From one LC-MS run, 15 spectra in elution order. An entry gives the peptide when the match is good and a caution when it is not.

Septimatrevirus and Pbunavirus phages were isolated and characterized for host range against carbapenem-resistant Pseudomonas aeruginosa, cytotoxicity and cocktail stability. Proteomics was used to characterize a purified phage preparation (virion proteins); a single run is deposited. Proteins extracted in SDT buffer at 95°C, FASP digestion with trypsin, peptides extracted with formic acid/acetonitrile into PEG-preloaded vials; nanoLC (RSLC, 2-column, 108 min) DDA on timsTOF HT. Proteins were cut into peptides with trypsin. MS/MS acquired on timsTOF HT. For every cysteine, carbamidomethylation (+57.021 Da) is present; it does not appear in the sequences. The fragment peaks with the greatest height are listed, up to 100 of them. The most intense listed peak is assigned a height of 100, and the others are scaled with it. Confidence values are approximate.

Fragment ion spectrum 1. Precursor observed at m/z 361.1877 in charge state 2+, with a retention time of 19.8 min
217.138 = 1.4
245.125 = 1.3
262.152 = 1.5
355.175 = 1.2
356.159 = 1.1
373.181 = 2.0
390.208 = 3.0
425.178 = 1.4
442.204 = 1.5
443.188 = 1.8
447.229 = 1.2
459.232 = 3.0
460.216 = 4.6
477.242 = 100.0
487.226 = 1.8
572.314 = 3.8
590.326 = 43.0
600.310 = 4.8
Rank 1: MLGGRTS (medium, 75%); anything else (very low, 25%)
Measured neutral mass: 720.361 Da
Peaks accounted for:
217.138  a2
459.232  y5-H2O
460.216  y5-NH3
477.242  y5
572.314  y6-H2O
590.326  y6

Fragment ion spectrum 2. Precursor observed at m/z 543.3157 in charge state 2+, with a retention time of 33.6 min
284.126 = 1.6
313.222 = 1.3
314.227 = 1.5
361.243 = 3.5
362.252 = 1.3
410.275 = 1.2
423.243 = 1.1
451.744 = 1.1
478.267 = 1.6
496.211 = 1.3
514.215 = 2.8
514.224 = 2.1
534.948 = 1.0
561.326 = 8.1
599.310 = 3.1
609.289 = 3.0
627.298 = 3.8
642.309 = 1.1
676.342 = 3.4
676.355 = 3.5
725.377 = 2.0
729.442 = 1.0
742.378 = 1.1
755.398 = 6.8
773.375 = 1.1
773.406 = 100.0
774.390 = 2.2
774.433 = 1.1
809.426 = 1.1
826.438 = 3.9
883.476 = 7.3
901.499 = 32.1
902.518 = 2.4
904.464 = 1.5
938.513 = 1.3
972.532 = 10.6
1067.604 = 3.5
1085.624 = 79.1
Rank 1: LAKPDAETLK (high, 99%)
Share of listed intensity explained: 88%
Measured neutral mass: 1084.617 Da
Peptide ends: one end was not made by the enzyme
Peaks accounted for:
284.126  PDA internal
313.222  b3
361.243  y3
410.275  b4
478.267  y9-NH3²⁺
514.215  PDAET internal
561.326  y5
627.298  PDAETL internal
676.355  y6
725.377  b7
755.398  y7-H2O
773.406  y7
826.438  b8
883.476  y8-H2O
901.499  y8
972.532  y9
1085.624  precursor

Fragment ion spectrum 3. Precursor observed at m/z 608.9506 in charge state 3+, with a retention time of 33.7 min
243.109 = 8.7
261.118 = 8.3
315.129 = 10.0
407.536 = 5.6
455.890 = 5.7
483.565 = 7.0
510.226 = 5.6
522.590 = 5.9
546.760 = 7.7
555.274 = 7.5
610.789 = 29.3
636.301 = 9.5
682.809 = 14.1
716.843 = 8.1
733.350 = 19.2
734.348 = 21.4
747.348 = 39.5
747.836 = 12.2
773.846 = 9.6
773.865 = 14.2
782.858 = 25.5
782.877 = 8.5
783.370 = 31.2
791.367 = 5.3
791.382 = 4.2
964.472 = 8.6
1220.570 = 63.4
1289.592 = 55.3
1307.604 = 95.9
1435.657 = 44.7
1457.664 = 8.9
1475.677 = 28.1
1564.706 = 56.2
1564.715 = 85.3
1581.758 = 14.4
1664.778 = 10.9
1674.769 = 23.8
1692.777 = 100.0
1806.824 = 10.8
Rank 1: ERPVATGHDEQSWAQN (fairly high, 85%); anything else (very low, 15%)
Share of listed intensity explained: 64%
Measured neutral mass: 1823.830 Da
Peptide ends: one end was not made by the enzyme
Peaks accounted for:
243.109  y2-H2O
261.118  y2
315.129  y3-NH3
546.760  b10²⁺
610.789  b11²⁺
747.348  b13²⁺
782.858  b14²⁺
1220.570  b11
1289.592  b12-H2O
1307.604  b12
1475.677  b13-H2O
1564.715  b14
1664.778  a15
1674.769  b15-H2O
1692.777  b15

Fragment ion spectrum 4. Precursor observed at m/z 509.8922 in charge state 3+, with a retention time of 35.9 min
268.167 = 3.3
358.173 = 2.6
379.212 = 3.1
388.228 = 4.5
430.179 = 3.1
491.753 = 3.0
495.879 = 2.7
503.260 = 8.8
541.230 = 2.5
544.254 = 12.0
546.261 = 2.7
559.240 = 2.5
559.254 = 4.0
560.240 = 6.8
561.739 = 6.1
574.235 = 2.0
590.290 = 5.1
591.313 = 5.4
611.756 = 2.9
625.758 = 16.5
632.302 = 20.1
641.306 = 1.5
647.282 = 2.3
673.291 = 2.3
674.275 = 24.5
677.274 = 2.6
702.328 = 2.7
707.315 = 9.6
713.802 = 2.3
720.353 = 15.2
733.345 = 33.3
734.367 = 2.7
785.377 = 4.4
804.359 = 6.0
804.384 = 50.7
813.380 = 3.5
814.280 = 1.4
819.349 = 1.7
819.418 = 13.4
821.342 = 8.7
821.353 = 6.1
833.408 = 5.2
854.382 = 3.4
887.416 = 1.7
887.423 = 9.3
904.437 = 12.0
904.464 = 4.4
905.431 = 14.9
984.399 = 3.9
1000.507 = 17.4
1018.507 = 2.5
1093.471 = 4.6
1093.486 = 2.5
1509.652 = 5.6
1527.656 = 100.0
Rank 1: TREGN[Deamidated]DFYHEMK (fairly high, 95%)
Share of listed intensity explained: 37%
Measured neutral mass: 1526.655 Da
Peaks accounted for:
541.230  b5-H2O
544.254  y4
559.254  b5
625.758  b10²⁺
674.275  b6
707.315  y5
713.802  y11²⁺
821.342  b7
854.382  y6
984.399  b8
1527.656  precursor

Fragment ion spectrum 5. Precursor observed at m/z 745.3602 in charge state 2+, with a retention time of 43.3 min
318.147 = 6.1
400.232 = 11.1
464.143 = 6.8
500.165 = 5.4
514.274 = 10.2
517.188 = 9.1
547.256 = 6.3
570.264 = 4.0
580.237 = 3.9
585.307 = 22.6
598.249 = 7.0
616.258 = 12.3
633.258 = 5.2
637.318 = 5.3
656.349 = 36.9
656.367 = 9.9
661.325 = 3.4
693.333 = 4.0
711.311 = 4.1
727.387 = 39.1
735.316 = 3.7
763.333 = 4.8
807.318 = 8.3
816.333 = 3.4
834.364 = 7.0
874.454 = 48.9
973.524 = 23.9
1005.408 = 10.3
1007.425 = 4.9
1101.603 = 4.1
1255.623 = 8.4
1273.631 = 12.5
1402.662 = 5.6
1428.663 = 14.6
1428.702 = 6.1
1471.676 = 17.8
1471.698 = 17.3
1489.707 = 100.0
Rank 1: SEN[Deamidated]GQVFAAANPQR (fairly high, 95%)
Share of listed intensity explained: 71%
Measured neutral mass: 1488.706 Da
Peaks accounted for:
400.232  y3
500.165  b5-NH3
514.274  y4
517.188  b5
585.307  y5
598.249  b6-H2O
616.258  b6
637.318  y12²⁺
656.349  y6
693.333  y13-NH3²⁺
727.387  y7
763.333  b7
834.364  b8
874.454  y8
973.524  y9
1273.631  y12
1402.662  y13
1489.707  precursor

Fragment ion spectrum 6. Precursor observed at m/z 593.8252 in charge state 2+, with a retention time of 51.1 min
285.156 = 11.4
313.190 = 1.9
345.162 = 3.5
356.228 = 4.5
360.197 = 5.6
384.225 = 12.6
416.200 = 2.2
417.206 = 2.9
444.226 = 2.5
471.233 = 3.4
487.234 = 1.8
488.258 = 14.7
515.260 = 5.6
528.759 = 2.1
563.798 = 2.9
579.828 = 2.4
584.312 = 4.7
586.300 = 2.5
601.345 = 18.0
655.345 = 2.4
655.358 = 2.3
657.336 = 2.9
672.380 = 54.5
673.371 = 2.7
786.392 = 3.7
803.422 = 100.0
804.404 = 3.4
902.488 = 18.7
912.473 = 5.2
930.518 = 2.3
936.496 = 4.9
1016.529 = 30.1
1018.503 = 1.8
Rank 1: AVNVMALQQGR (high, 99%)
Share of listed intensity explained: 87%
Measured neutral mass: 1185.636 Da
Peptide ends: one end was not made by the enzyme
Peaks accounted for:
285.156  b3
356.228  a4
360.197  y3
384.225  b4
444.226  VNVM internal
471.233  y4-NH3
488.258  y4
515.260  b5
584.312  y5-NH3
586.300  b6
601.345  y5
655.358  y6-NH3
672.380  y6
786.392  y7-NH3
803.422  y7
902.488  y8
1016.529  y9

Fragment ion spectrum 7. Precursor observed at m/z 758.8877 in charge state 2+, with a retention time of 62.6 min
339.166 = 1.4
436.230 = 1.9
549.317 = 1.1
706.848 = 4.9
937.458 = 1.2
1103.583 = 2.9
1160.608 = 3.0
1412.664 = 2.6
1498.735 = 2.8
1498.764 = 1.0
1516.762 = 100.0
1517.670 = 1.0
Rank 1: IN[Ammonia-loss]GALQFRPCTEK (very low, 35%); anything else (medium, 65%)
Measured neutral mass: 1515.761 Da
Peaks accounted for:
339.166  b4
937.458  y7
1160.608  y9-H2O
1516.762  precursor

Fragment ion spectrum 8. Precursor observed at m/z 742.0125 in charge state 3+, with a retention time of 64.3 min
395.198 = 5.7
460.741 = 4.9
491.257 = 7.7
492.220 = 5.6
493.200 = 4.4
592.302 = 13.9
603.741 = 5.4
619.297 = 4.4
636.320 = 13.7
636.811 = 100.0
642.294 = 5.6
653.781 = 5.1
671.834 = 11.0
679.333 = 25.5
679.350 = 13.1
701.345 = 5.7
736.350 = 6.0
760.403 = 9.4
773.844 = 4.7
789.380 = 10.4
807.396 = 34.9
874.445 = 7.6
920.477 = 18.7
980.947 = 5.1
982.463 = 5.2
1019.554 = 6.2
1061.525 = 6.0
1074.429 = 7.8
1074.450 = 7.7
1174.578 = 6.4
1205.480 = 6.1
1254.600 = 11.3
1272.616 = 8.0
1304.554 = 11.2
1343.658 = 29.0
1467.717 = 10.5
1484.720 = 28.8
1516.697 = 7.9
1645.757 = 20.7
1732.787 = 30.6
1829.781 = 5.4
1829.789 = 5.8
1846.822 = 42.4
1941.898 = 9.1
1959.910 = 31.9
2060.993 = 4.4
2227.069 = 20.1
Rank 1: YTINSEDSAAMVIQSTSGATR + a sodium ion in place of a proton (+21.982 Da) (site open) (fairly high, 90%)
Measured neutral mass: 2223.016 Da
Peaks accounted for:
395.198  y8-H2O²⁺
460.741  y9²⁺
491.257  y5
592.302  y6
679.333  y7
789.380  y8-H2O
807.396  y8
920.477  y9
1019.554  y10
1074.429  b10
1205.480  b11
1304.554  b12
1516.697  y15
1645.757  y16
1732.787  y17
1829.789  y18-NH3
1846.822  y18
1941.898  y19-H2O
1959.910  y19
2060.993  y20

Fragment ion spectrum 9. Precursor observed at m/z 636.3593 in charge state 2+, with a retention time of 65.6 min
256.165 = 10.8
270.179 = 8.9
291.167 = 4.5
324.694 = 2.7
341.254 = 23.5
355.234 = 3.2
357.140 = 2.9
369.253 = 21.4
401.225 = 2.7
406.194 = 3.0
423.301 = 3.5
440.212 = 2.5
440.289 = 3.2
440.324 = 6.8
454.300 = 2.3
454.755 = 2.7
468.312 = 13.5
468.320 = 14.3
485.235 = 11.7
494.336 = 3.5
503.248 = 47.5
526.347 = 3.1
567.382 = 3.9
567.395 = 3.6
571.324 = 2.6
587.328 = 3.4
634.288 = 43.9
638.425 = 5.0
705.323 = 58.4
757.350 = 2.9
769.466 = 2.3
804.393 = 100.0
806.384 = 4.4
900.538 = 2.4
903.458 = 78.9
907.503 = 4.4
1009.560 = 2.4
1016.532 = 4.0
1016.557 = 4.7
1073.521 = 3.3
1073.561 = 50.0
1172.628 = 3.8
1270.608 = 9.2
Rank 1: VVGLVVAMPDGSK (high, 99%)
Share of listed intensity explained: 86%
Measured neutral mass: 1270.704 Da
Peptide ends: one end was not made by the enzyme
Peaks accounted for:
256.165  b3
270.179  VGL internal
291.167  y3
341.254  a4
357.140  PDGS internal
369.253  b4
401.225  VVAM internal
406.194  y4
440.324  a5
468.320  b5
485.235  y5-H2O
503.248  y5
567.382  b6
634.288  y6
638.425  b7
705.323  y7
769.466  b8
804.393  y8
903.458  y9
1016.532  y10
1073.561  y11
1172.628  y12

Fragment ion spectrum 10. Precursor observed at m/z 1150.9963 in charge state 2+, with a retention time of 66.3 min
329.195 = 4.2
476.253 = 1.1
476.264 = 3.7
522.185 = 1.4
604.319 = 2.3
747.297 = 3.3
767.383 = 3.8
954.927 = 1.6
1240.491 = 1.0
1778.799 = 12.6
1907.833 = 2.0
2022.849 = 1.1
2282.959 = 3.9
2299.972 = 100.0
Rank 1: NDYEFADGEKEHFYSSSFK selected as M+1 (low, 60%); anything else (low, 40%)
Measured neutral mass: 2299.978 Da (M+1 peak)
Peaks accounted for:
522.185  b4
1778.799  y15
1907.833  y16
2299.972  precursor

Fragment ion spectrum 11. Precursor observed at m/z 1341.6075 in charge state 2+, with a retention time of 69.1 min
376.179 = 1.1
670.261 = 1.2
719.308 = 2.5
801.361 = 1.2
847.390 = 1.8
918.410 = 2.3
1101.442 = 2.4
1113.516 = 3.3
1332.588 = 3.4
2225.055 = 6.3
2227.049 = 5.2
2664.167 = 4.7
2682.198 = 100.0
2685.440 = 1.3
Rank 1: ETVDENLSESQLYQQAQDDLNN[Deamidated]K (very low, 30%); ETVDENLSESQLYQQAQDDLN[Deamidated]NK (very low, 30%); anything else (low, 40%)
Positional isomers that this scan does not fully resolve.
Measured neutral mass: 2681.200 Da
Peaks accounted for, assuming the first:
376.179  y3
670.261  b6-H2O
719.308  y6
801.361  b7
847.390  y7
918.410  y8
1332.588  precursor-H2O²⁺
2682.198  precursor

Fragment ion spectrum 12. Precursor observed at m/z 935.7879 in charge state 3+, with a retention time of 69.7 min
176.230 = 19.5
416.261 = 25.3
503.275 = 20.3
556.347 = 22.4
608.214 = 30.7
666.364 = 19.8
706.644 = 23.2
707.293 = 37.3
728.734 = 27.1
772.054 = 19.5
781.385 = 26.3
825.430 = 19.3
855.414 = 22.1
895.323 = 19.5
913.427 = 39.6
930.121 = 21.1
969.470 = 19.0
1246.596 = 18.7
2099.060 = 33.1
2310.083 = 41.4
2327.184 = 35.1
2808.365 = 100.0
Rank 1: EGEYEVPRPQPLAN[Deamidated]AGDISDYSLQR (low, 55%); EGEYEVPR[Deamidated]PQPLANAGDISDYSLQR (very low, 20%); EGEYEVPRPQ[Deamidated]PLANAGDISDYSLQR (very low, 5%); anything else (very low, 20%)
Positional isomers that this scan does not fully resolve.
Measured neutral mass: 2804.342 Da
Peaks accounted for, assuming the first:
416.261  y3
608.214  b5
666.364  y5
707.293  b6
781.385  y6
855.414  b16²⁺
930.121  precursor-NH3³⁺
969.470  b18²⁺
2099.060  y19
2327.184  y21

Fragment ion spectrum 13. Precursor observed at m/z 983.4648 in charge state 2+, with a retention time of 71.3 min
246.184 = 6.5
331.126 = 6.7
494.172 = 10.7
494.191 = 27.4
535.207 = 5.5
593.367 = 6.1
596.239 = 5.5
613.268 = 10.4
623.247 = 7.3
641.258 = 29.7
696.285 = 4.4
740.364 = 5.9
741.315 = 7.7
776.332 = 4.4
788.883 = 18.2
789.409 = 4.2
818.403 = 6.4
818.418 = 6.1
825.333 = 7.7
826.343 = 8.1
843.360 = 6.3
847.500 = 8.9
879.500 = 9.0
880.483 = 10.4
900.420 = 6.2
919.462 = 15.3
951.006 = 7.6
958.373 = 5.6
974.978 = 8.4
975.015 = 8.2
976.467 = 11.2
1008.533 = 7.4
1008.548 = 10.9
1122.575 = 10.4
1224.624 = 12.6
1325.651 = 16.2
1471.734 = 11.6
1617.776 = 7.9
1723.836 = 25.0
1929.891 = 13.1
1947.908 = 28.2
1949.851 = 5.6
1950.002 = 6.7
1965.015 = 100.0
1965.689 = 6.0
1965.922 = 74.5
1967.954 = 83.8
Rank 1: DSQYFTTDQN[Deamidated]TASFLVK (medium, 75%); DSQYFTTDQ[Deamidated]NTASFLVK (very low, 15%)
Positional isomers that this scan does not fully resolve.
Measured neutral mass: 1964.915 Da
Peaks accounted for, assuming the first:
246.184  y2
331.126  b3
494.191  b4
593.367  y5
613.268  a5
623.247  b5-H2O
641.258  b5
818.403  y14²⁺
825.333  b7-H2O
826.343  b7-NH3
843.360  b7
880.483  y8
958.373  b8
1008.533  y9
1224.624  y11
1325.651  y12
1617.776  y14-H2O
1965.922  precursor

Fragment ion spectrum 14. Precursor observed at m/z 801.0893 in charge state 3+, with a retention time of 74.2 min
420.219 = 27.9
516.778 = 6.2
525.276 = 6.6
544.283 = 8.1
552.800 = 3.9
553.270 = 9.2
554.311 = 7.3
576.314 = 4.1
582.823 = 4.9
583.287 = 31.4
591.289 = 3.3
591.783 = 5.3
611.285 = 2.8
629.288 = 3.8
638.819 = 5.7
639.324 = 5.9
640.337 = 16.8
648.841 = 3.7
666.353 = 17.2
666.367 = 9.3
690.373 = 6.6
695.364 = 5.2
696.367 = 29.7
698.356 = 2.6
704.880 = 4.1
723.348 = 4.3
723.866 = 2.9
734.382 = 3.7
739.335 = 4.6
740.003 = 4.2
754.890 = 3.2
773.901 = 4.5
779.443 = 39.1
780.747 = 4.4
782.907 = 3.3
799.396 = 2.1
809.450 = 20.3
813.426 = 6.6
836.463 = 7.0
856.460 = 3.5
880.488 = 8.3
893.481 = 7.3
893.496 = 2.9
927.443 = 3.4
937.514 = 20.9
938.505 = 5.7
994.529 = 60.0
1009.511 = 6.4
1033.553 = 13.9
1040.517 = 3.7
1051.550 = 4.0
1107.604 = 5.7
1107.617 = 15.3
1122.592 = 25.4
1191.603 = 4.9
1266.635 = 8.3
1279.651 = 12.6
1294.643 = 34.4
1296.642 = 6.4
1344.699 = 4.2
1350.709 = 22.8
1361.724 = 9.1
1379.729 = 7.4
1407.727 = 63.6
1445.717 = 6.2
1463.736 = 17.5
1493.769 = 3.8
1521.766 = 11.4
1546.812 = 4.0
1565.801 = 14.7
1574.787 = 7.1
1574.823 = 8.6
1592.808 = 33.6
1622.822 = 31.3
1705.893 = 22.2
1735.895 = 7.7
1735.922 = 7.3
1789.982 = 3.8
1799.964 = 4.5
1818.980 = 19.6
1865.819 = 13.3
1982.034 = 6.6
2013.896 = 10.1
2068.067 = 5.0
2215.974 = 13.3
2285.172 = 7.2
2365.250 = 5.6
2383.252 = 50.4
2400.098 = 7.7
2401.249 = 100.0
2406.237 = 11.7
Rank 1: TTHNVLIGGTGAN[Deamidated]GLGGALLYSGTR (high, 98%)
Share of listed intensity explained: 70%
Measured neutral mass: 2400.246 Da
Peaks accounted for:
420.219  y4
525.276  a5
552.800  b12-H2O²⁺
553.270  b5
554.311  y11²⁺
582.823  y12²⁺
583.287  y5
638.819  b14-H2O²⁺
639.324  b14-H2O²⁺ 13C
640.337  y13²⁺
666.353  b6
695.364  b15-H2O²⁺
696.367  y6
723.866  b16-H2O²⁺
754.890  y16²⁺
779.443  b7
809.450  y7
836.463  b8
880.488  y8
893.481  b9
937.514  y9
994.529  b10
1033.553  b11-H2O
1051.550  b11
1107.617  y11
1122.592  b12
1279.651  y13
1294.643  b14
1350.709  y14
1379.729  a15
1407.727  b15
1493.769  a17
1521.766  b17
1565.801  y17
1574.787  b18-H2O
1592.808  b18
1622.822  y18
1705.893  b19
1735.895  y19
1818.980  b20
1982.034  b21
2401.249  precursor

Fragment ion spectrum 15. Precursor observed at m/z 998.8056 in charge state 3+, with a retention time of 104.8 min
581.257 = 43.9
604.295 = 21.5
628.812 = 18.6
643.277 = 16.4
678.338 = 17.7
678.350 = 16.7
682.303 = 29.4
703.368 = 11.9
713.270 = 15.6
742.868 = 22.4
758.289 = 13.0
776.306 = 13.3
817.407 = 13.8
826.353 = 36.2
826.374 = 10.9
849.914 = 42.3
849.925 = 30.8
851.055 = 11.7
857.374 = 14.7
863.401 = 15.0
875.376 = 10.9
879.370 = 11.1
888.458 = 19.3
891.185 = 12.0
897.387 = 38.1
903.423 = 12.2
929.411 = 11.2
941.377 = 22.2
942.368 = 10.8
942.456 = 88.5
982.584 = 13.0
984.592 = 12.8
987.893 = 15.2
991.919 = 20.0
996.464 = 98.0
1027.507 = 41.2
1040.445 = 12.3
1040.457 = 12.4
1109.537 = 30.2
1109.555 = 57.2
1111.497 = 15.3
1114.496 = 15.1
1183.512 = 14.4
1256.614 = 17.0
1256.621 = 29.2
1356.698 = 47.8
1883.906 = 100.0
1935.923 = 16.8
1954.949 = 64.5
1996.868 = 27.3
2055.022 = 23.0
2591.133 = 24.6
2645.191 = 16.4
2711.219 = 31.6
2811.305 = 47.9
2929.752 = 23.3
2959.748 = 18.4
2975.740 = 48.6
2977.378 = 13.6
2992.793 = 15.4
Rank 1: NQEPEDALVLFVEDVNAAVDGSTDGGSVF (fairly high, 90%)
Share of listed intensity explained: 39%
Measured neutral mass: 2993.395 Da
Peptide ends: one end was not made by the enzyme
Peaks accounted for:
581.257  y6
682.303  y7
713.270  b6
826.353  y9
879.370  b8-H2O
897.387  b8
941.377  y10
996.464  b9
1040.457  y11
1109.555  b10
1111.497  y12
1256.614  b11
1883.906  b17
1954.949  b18
2811.305  b28-H2O